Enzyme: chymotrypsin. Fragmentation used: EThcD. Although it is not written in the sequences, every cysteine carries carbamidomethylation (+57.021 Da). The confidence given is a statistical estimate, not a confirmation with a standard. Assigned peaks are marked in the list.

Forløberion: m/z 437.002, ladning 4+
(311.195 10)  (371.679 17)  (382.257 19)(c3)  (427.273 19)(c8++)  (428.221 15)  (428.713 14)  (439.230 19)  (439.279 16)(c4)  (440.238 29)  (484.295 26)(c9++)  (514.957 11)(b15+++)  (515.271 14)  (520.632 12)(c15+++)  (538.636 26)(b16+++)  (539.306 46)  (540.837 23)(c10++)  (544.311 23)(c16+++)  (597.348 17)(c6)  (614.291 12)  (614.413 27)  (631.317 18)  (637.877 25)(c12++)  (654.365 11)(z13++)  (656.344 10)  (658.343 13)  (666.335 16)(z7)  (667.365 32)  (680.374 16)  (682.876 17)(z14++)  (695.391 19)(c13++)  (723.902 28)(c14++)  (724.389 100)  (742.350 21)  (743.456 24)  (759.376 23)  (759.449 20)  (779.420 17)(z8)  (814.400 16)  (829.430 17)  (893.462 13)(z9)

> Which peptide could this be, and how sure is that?
KVHGTGKKNLHGDGIAL
Assignment confidence: very strong, 99%
Other contenders: nothing close

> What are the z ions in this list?
z7, z8, z9, z13 and z14.

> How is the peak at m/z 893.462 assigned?
That's z9 at m/z 893.462, in other words the last 9 residues (NLHGDGIAL), charge 1+.

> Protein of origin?
Vesicular integral-membrane protein VIP36 (LMAN2, Q12907), residues 119 to 135.